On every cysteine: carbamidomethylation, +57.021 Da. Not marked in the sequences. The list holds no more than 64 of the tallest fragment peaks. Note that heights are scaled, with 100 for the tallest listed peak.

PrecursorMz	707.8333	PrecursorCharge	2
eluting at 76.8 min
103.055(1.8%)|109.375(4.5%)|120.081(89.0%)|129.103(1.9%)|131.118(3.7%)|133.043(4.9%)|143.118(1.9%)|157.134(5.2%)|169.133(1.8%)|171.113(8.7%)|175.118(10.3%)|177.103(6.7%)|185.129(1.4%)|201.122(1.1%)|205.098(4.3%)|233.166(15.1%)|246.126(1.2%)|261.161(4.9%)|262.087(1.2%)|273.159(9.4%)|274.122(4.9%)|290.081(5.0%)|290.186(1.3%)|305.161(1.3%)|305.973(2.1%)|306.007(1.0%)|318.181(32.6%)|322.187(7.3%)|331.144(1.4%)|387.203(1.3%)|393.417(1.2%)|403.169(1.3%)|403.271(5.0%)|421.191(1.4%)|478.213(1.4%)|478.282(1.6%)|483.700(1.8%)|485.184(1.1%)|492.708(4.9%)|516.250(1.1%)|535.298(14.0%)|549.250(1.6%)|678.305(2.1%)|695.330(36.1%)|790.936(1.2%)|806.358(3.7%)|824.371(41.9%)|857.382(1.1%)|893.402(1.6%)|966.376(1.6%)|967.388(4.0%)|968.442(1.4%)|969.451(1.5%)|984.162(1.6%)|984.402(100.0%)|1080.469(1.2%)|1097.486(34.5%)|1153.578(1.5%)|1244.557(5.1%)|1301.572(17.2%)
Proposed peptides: {"IGFLCECGGVFR": "99%"}
Mods: only the fixed ones
Formula: C62H95N17O17S2
Calculated mass: 1413.6533 Da
Error: -0.9 ppm
Bonds covered: 10 of 11
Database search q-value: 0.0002
Taxon: Clostridioides difficile
Residues the ladder does not order: G9-V10
Fragment assignments:
175.118 → y1
322.187 → y2
478.282 → y4
535.298 → y5
695.330 → y6
824.371 → y7
984.402 → y8
492.708 → y8(2+)
1097.486 → y9
549.250 → y9(2+)
1244.557 → y10
1301.572 → y11
171.113 → b2
318.181 → b3
305.161 → y2-NH3
678.305 → y6-NH3
806.358 → y7-H2O
483.700 → y8-H2O(2+)
1080.469 → y9-NH3
143.118 → a2
290.186 → a3
177.103 → GF-CO internal
205.098 → GF internal
233.166 → FL-CO internal
246.126 → LC-CO internal
261.161 → FL internal
262.087 → CE-CO internal
274.122 → LC internal
290.081 → CE internal
421.191 → FLC internal
478.213 → GFLC internal
120.081 → F immonium
133.043 → C(cam) immonium

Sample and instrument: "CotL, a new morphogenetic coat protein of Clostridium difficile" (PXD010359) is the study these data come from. The sample was prepared from Clostridioides difficile 630. Recorded for this sample: strain: 630; material: spores; extract: total spore proteins, urea 8 M. Digestion enzyme: trypsin. Spectra were acquired by HCD fragmentation; the instrument was Q Exactive HF.